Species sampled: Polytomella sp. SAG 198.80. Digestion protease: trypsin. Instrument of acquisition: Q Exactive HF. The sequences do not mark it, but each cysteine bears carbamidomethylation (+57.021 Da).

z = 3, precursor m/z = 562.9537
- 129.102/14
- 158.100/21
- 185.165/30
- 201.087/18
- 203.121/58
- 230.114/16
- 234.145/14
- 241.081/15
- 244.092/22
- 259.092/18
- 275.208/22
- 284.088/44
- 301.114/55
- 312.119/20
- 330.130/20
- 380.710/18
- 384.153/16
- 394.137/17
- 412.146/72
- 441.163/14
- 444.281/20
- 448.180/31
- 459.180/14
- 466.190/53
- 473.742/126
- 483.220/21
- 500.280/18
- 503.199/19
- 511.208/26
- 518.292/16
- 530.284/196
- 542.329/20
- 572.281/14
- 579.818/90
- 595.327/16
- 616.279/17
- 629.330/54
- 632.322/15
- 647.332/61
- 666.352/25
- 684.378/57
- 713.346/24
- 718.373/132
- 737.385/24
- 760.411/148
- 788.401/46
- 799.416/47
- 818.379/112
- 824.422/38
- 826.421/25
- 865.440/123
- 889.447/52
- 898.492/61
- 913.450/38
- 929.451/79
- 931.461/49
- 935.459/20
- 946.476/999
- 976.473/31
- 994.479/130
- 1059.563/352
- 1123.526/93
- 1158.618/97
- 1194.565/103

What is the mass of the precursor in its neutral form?
The value is 1685.839 Da, the product of (m/z − 1.00728) and 3.

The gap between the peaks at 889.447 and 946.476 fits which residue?
The interval measures 57.029 and matches glycine (G), residue mass 57.021.

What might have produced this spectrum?
1. EGDQVVIGECRPLSK 0.99

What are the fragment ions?
y8 = 946.476, y9 = 1059.563, y9 2+ = 530.284, y6 = 760.411, y8 2+ = 473.742, y10 2+ = 579.818, y8-NH3 = 929.451, b4-H2O = 412.146, y12-H2O 2+ = 684.378, internal GDQ = 301.114, y7 = 889.447, b3-H2O = 284.088, internal DQ = 244.092, y4 = 444.281, internal GECR = 503.199, y6 2+ = 380.710, y2 = 234.145, y1-H2O = 129.102

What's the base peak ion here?
What appears at m/z 946.476 is y8, namely the last 8 residues (GECRPLSK), charge 1+.